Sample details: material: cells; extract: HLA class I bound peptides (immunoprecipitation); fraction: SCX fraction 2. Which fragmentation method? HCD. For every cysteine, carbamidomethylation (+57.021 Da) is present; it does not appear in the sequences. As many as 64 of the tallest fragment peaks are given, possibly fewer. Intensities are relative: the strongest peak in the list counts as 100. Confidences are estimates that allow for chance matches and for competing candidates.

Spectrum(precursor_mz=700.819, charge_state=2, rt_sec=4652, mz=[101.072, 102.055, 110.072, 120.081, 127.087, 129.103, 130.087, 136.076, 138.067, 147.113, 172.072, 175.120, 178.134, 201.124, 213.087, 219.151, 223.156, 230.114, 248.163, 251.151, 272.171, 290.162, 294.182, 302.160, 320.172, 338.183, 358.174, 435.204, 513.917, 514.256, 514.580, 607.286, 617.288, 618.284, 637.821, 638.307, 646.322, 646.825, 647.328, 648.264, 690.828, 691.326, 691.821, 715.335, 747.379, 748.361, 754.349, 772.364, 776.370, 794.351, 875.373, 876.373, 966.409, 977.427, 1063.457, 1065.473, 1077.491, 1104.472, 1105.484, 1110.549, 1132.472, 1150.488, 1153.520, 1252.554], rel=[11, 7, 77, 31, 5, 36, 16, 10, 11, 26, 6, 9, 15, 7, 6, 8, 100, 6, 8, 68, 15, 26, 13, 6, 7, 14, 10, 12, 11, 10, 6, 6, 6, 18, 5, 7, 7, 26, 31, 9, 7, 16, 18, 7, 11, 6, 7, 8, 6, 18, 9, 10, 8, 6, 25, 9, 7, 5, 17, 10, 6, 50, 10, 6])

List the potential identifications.
1. HISPGDFPDCQK | 0.99

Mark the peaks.
101.072 -> Imm-Q, 110.072 -> Imm-H, 120.081 -> Imm-F, 129.103 -> y1-H2O, 130.087 -> y1-NH3, 147.113 -> y1, 201.124 -> internal IS, 213.087 -> internal PD, 223.156 -> a2, 251.151 -> b2, 320.172 -> b3-H2O, 338.183 -> b3, 435.204 -> y3, 607.286 -> b6, 691.821 -> precursor-H2O++, 754.349 -> b7, 794.351 -> y6, 966.409 -> y8, 1063.457 -> y9, 1132.472 -> y10-H2O, 1150.488 -> y10